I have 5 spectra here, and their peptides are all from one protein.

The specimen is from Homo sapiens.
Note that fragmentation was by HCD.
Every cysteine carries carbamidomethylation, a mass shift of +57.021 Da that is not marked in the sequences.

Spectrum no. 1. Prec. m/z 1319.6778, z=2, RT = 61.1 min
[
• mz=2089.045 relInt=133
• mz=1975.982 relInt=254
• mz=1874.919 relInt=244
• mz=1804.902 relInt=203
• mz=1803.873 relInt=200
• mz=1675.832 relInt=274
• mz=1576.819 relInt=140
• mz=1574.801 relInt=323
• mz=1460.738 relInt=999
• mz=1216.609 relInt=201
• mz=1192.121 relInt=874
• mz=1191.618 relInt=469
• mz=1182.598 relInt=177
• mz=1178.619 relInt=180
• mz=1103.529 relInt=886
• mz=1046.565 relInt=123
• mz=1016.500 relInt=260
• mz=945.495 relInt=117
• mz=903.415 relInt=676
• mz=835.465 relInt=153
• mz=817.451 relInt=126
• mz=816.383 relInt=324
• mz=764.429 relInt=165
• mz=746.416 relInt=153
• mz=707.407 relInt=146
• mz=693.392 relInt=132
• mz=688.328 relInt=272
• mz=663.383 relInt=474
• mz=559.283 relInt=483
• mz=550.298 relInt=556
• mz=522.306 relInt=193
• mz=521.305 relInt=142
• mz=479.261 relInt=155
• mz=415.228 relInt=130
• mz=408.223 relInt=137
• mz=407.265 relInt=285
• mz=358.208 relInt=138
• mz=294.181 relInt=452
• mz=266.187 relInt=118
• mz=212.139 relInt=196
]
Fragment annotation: y4 (358.208), y5 (415.228), y7 (559.283), y8 (688.328), y10 (816.383), y11 (903.415), y12 (1016.500), y13 (1103.529), y14 (1216.609), y16 (1460.738), y18 (1675.832), y19 (1803.873), y20 (1874.919), y21 (1975.982), y22 (2089.045), y25²⁺ (1191.618), b7 (550.298), b8 (663.383), b9 (764.429), b10 (835.465), b13 (1178.619), b9-H2O (746.416), b10-H2O (817.451), b12-H2O (1046.565), a7 (522.306), int PPV (294.181), int PPVL (407.265), y25²⁺ iso1 (1192.121)
Peptide matches:
1) AAGGPPVLTAQTNPFLSLSGAEGSGGGPK, probability 0.99

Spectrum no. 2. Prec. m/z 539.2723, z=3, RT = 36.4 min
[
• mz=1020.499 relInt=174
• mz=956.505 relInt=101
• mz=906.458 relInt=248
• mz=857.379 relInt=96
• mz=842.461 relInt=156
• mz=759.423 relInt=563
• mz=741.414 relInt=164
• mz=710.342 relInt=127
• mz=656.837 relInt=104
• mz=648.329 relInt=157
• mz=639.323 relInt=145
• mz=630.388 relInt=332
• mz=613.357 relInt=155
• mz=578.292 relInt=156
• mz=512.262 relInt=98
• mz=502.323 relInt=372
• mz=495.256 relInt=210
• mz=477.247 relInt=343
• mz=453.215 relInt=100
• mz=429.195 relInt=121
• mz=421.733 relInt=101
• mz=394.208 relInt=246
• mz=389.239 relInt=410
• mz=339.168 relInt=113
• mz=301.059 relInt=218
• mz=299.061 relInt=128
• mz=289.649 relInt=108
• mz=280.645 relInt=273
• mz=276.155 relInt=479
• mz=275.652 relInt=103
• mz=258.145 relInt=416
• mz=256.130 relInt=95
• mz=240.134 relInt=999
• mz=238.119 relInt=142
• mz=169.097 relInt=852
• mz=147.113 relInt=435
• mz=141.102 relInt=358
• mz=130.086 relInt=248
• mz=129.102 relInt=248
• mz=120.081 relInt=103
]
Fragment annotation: y1 (147.113), y2 (276.155), y3 (389.239), y4 (502.323), y5 (630.388), y6 (759.423), y7 (906.458), y8 (1020.499), b2 (169.097), b3 (240.134), b5 (394.208), b6 (495.256), b8 (710.342), b9 (857.379), y1-H2O (129.102), y1-NH3 (130.086), y2-H2O (258.145), y5-NH3 (613.357), y6-H2O (741.414), y7-CH4SO (842.461), y8-CH4SO (956.505), b6-H2O (477.247), b7-H2O (578.292), a2 (141.102), int PGT-H2O (238.119), int PGT (256.130)
Peptide matches:
1) PAAPGTTNM(+15.99)EQLLEK, probability 0.99

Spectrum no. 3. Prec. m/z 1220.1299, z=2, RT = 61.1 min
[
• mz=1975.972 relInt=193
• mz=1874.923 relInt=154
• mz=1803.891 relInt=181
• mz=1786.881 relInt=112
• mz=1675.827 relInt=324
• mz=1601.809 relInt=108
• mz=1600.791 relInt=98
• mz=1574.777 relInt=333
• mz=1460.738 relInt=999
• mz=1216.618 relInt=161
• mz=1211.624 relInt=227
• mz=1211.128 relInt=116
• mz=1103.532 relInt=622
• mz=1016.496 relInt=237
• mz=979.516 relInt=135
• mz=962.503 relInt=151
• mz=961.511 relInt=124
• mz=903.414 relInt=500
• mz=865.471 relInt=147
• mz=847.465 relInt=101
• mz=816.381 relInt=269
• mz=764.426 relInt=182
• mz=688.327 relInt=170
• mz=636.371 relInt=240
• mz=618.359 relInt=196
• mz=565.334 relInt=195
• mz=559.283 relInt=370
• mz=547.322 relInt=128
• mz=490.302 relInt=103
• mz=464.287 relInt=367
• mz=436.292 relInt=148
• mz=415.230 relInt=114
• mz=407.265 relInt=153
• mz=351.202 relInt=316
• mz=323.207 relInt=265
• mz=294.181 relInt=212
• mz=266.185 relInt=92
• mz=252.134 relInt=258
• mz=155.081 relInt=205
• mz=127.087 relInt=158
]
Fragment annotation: y5 (415.230), y7 (559.283), y8 (688.327), y10 (816.381), y11 (903.414), y12 (1016.496), y13 (1103.532), y14 (1216.618), y16 (1460.738), y17 (1574.777), y18 (1675.827), y19 (1803.891), y20 (1874.923), y21 (1975.972), b2 (155.081), b3 (252.134), b4 (351.202), b5 (464.287), b6 (565.334), b7 (636.371), b8 (764.426), b9 (865.471), b10 (979.516), b6-H2O (547.322), b7-H2O (618.359), b9-H2O (847.465), b10-H2O (961.511), b10-NH3 (962.503), a2 (127.087), a4 (323.207), a5 (436.292), precursor-H2O²⁺ (1211.128), precursor-NH3²⁺ (1211.624), int PPV (294.181), int PPVL (407.265)
Peptide matches:
1) GPPVLTAQTNPFLSLSGAEGSGGGPK, probability 0.99

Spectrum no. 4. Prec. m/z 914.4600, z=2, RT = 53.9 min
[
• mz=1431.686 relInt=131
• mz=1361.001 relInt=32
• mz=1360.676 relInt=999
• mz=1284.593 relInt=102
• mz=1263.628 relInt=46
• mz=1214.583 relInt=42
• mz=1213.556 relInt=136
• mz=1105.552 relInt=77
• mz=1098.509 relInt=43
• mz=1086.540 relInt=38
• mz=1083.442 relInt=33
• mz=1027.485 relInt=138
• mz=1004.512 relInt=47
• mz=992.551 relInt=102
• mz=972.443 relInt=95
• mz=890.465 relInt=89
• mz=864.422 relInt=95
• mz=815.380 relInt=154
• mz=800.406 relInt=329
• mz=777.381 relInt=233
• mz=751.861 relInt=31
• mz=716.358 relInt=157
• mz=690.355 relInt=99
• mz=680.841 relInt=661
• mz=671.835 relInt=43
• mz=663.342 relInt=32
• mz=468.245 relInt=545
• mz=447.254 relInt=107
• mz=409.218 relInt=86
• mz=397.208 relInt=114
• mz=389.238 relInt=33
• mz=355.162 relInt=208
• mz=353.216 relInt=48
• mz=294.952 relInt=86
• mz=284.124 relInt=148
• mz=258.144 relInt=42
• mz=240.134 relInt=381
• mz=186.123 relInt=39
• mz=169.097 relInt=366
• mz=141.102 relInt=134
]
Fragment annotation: y3 (389.238), y7 (890.465), y8 (1004.512), y9 (1105.552), y11 (1263.628), y12 (1360.676), y12²⁺ (680.841), y13²⁺ (716.358), y15²⁺ (800.406), b4 (397.208), b5 (468.245), y2-H2O (258.144), y12-H2O²⁺ (671.835), int PA-CO (141.102), int PA (169.097), int PAA (240.134), int DPA (284.124), int DPAA (355.162)
Peptide matches:
1) LDPAAPGTTNMEQLLEK, probability 0.99

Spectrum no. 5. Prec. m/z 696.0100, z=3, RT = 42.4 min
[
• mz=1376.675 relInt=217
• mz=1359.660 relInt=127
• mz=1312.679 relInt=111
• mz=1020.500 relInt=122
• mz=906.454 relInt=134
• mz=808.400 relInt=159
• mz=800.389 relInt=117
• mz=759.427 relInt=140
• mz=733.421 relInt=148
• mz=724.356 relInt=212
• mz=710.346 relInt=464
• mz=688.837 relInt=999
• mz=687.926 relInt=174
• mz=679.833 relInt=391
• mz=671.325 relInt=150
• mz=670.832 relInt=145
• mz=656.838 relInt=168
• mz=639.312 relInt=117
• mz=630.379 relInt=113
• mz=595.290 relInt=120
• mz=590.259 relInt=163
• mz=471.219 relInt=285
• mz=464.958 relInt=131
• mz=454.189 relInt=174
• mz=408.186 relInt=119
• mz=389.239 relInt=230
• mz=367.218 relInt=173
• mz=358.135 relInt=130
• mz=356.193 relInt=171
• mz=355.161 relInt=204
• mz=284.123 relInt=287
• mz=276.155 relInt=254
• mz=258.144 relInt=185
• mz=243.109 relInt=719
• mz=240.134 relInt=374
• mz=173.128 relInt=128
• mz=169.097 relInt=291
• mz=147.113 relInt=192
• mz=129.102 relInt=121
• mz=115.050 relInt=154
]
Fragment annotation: y1 (147.113), y2 (276.155), y3 (389.239), y5 (630.379), y6 (759.427), y7 (906.454), y8 (1020.500), y12 (1376.675), y12²⁺ (688.837), y13²⁺ (724.356), y15²⁺ (808.400), b2 (115.050), b3 (243.109), b4 (356.193), b5 (471.219), b7 (639.312), b8 (710.346), y1-H2O (129.102), y2-H2O (258.144), y12-CH4SO (1312.679), y12-NH3 (1359.660), y12-CH4SO²⁺ (656.838), y12-H2O²⁺ (679.833), b5-NH3 (454.189), int PA (169.097), int PAA (240.134), int DPA (284.123), int DPAA (355.161)
Peptide matches:
1) GGQLDPAAPGTTNM(+15.99)EQLLEK, probability 0.99

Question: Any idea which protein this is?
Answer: Protein AF-17 (MLLT6, P55198).

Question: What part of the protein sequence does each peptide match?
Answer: GGQLDPAAPGTTNMEQLLEK (690-709), LDPAAPGTTNMEQLLEK (693-709), PAAPGTTNMEQLLEK (695-709), AAGGPPVLTAQTNPFLSLSGAEGSGGGPK (1050-1078), GPPVLTAQTNPFLSLSGAEGSGGGPK (1053-1078).

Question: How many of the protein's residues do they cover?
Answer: The peptides cover 49 of the 1093 residues, i.e. 4%.